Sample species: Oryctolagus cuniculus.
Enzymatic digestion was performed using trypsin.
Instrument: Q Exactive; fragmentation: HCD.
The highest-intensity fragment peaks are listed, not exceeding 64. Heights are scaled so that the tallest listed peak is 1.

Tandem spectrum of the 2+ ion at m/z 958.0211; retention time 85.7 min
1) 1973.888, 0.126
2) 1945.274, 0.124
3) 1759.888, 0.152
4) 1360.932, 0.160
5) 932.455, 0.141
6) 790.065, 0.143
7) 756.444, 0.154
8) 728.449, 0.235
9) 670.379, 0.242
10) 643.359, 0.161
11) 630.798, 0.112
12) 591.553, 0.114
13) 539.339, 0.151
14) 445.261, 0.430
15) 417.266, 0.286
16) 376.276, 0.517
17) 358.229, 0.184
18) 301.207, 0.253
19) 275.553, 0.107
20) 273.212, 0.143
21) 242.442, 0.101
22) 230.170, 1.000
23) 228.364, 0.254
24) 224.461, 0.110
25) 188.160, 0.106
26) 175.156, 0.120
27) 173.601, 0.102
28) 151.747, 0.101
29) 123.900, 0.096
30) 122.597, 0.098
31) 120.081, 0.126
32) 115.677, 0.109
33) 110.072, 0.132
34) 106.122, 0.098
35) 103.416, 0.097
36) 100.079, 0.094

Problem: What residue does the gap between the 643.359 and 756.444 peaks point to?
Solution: The gap amounts to 113.085; the matching residue is leucine or isoleucine (L/I) at residue mass 113.084.

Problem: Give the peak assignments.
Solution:
cleaved tag: 230.170
a1: 273.212
b1: 301.207
b2: 358.229
y1: 376.276
a3: 417.266
b3: 445.261
y2: 539.339
b5: 643.359
y3: 670.379
a6: 728.449
b6: 756.444
y5: 932.455

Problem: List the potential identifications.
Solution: [TMT6plex]-AGSPTLLNC[Methylthio]LMYK[TMT6plex]
Confidence: confident

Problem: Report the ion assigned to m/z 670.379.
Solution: m/z 670.379 = y3; the last 3 residues (MYK), charge 1+.

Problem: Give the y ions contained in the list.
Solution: y1, y2, y3 and y5.

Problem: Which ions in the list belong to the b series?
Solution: b1, b2, b3, b5 and b6.

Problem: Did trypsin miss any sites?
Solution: Count: 0.